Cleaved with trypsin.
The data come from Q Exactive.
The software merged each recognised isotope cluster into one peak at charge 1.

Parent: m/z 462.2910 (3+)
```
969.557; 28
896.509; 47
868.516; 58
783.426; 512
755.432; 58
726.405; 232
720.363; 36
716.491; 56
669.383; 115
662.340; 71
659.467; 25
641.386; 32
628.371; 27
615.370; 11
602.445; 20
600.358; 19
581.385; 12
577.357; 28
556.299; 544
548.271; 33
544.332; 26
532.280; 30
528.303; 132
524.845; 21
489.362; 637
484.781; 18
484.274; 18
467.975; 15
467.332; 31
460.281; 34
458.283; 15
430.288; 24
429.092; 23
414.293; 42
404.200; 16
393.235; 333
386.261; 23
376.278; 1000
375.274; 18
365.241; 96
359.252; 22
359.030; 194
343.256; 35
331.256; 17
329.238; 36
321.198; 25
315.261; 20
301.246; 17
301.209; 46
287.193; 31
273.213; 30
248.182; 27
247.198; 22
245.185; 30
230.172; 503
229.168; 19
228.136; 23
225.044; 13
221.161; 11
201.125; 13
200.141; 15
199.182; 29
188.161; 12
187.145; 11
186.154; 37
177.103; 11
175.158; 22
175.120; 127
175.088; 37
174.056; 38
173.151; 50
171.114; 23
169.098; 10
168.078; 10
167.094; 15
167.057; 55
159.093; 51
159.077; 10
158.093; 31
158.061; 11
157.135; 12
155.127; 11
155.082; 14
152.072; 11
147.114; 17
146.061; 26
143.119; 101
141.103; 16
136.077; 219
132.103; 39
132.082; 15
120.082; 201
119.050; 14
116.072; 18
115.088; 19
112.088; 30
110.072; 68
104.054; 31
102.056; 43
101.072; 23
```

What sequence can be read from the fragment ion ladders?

Precursor record: m/z 462.2910 | charge 3+ | neutral mass 1383.851 Da.

We read the y series from the C-terminus, starting from water plus a proton (19.018):
y1 376.278: +357.260 = K(+229.16)
y2 489.362: +113.084 = L/I
y3 602.445: +113.083 = L/I
y4 659.467: +57.022 = G
y5 716.491: +57.024 = G
Final y -> MH+: 668.37 = an unread stretch

b series from the N-terminal end, starting value H+ (1.007):
b1 393.235: +392.228 = Y with the terminal +229.16
b2 556.299: +163.064 = Y
b3 669.383: +113.084 = L/I
b4 726.405: +57.022 = G
b5 783.426: +57.021 = G
b6 896.509: +113.083 = L/I
Mass difference, last b ion to MH+ minus H2O: 470.34 = a mass that would fit K(+229.16) + L/I

The assignment is (+229.16)-YYIGGIIK(+229.16), and calculation gives its mass as 1383.853 Da. The steps do not tell L from I, so the letters chosen there are not shown by the ladders.

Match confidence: 99%
Identified fragments: 136.077 = imm. Y; 143.119 = int(IG-CO); 171.114 = int(IG); 228.136 = int(IGG); 230.172 = whole tag; 245.185 = y2++; 359.252 = y1-NH3; 365.241 = a1; 376.278 = y1; 393.235 = b1; 489.362 = y2; 528.303 = a2; 556.299 = b2; 602.445 = y3; 641.386 = a3; 659.467 = y4; 669.383 = b3; 716.491 = y5; 726.405 = b4; 755.432 = a5; 783.426 = b5; 868.516 = a6; 896.509 = b6